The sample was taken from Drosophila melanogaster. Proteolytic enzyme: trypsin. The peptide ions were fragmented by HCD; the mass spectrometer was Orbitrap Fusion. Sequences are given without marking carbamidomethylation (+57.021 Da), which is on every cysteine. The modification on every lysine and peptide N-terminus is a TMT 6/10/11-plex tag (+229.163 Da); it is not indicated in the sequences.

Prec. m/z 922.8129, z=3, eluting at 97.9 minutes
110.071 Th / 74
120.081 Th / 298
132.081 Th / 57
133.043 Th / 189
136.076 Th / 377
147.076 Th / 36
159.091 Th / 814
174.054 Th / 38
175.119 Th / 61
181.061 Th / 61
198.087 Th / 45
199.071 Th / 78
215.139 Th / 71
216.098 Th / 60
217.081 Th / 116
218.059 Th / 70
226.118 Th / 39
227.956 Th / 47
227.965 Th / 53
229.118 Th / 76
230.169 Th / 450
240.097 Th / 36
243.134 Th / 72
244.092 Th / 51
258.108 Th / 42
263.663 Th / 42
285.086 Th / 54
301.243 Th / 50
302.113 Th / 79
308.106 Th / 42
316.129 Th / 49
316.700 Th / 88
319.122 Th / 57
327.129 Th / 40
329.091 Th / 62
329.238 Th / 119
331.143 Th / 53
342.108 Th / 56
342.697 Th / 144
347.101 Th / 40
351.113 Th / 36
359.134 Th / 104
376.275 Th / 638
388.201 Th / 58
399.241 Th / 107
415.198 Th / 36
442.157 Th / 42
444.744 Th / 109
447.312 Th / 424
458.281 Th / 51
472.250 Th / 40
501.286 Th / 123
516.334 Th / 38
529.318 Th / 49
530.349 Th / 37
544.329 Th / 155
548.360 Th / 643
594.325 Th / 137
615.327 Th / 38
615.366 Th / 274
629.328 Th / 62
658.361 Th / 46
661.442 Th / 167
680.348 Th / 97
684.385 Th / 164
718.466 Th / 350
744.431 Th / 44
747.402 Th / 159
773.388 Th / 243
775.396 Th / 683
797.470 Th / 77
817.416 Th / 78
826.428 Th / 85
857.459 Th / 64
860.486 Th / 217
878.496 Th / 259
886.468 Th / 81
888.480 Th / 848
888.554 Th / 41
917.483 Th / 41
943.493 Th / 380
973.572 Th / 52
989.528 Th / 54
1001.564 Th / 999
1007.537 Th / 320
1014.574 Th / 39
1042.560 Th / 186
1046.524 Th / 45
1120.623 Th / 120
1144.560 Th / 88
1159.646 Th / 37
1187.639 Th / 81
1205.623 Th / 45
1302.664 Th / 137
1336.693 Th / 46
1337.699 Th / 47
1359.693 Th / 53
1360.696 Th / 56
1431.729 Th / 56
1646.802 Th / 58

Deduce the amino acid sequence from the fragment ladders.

The neutral mass is 2765.417 Da for the 3+ precursor at m/z 922.8129.

y ladder, starting at 19.018 for water plus a proton, read from the C-terminus:
y1 376.275: +357.257 = K(+229.16)
y2 447.312: +71.037 = A
y3 548.360: +101.048 = T
y4 661.442: +113.082 = L/I
y5 718.466: +57.024 = G
y6 878.496: +160.030 = C(+57.02)
y7 1007.537: +129.041 = E
y8 1120.623: +113.086 = L/I
y10 1336.693: +216.070 = a gap that may be D + T, or E + S (this step gives no order)
The gap from the last y ion to the whole peptide (MH+) is 1429.73, which corresponds to residues not identified by this step

From the N-terminus, the b series, with one proton (1.007) as its origin:
b1 329.238: +328.231 = V with the terminal +229.16
b3 544.329: +215.091 = a gap that may be N + T, or Q + S (this step gives no order)
b4 615.366: +71.037 = A
b5 775.396: +160.030 = C(+57.02)
b6 888.480: +113.084 = L/I
b7 1001.564: +113.084 = L/I
b8 1187.639: +186.075 = W
b9 1302.664: +115.025 = D
b10 1359.693: +57.029 = G
b? 1646.802: +287.109 = a gap that may be T + W (this step gives no order)

b 1359.693 plus y 1336.693 differs from the neutral mass plus two protons by 71.05 = A

Combined: V[215.091 Da]ACLLWDGA[216.070 Da]LECGLTAK. These steps give only the mass of each gap. L = Leu or Ile.

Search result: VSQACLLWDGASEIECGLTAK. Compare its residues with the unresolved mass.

215.091 Da is SQ, whose residues add up to 215.091.
216.070 Da is SE, whose residues add up to 216.075.
Total: 2765.413 Da calculated, 2765.417 Da from the precursor.

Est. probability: 0.99
Peak assignments: 133.043 (imm(C(cam))), 159.091 (imm(W)), 198.087 (internal-SQ-H2O), 199.071 (internal-SE-H2O), 215.139 (internal-LT), 216.098 (internal-SQ), 217.081 (internal-SE), 218.059 (internal-CG), 230.169 (tag ion), 243.134 (internal-EI), 244.092 (internal-DGA), 301.243 (a1), 302.113 (internal-WD), 329.091 (internal-ECG-H2O), 329.238 (b1), 331.143 (internal-CGL), 347.101 (internal-ECG), 359.134 (internal-WDG), 376.275 (y1), 415.198 (internal-LWD), 447.312 (y2), 516.334 (a3), 530.349 (y3-H2O), 544.329 (b3), 548.360 (y3), 615.366 (b4), 661.442 (y4), 718.466 (y5), 747.402 (a5), 775.396 (b5), 860.486 (y6-H2O), 878.496 (y6), 888.480 (b6), 973.572 (a7), 989.528 (y7-H2O), 1001.564 (b7), 1007.537 (y7), 1120.623 (y8), 1159.646 (a8), 1187.639 (b8), 1302.664 (b9), 1336.693 (y10), 1337.699 (y10 isotope), 1359.693 (b10), 1360.696 (b10 isotope), 1646.802 (b13)